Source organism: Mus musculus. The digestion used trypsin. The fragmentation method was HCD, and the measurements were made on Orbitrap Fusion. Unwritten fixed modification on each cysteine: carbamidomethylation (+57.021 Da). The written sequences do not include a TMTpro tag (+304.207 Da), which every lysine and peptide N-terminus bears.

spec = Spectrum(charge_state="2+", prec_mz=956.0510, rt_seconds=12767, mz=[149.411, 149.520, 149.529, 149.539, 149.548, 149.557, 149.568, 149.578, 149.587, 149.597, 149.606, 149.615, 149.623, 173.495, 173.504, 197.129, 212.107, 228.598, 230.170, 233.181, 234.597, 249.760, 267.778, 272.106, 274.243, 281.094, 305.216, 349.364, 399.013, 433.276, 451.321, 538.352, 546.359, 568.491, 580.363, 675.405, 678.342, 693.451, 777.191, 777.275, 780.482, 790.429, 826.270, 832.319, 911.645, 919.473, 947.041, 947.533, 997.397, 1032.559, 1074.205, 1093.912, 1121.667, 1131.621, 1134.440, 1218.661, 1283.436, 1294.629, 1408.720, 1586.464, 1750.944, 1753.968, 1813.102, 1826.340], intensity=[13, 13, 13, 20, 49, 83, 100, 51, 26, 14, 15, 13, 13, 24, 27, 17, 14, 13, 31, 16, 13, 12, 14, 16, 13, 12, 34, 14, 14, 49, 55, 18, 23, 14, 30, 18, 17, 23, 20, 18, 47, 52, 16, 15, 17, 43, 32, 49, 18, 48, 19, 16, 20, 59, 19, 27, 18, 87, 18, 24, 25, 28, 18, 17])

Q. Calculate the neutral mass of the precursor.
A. M = (m/z − 1.00728) × 2 = 1910.087 Da.

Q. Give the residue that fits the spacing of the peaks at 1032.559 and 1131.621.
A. Gap of 99.062 observed, consistent with residue mass 99.068 for valine (V).

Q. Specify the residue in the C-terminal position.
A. Lysine (K).

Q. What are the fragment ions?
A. 451.321 = y(1); 580.363 = y(2); 693.451 = y(3); 780.482 = y(4); 1121.667 = y(7); 433.276 = b(1); 546.359 = b(2); 675.405 = b(3); 790.429 = b(4); 919.473 = b(5); 1032.559 = b(6); 1131.621 = b(7); 1218.661 = b(8); 947.041 = prec-H2O++; 947.533 = prec-NH3++; 305.216 = intact tag

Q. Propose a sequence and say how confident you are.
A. QLEDELVSLQ[Deamidated]K
Confidence: very high
Other candidates: nothing close

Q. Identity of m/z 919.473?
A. m/z 919.473 corresponds to b(5), i.e. the first 5 residues (QLEDE), charge 1+.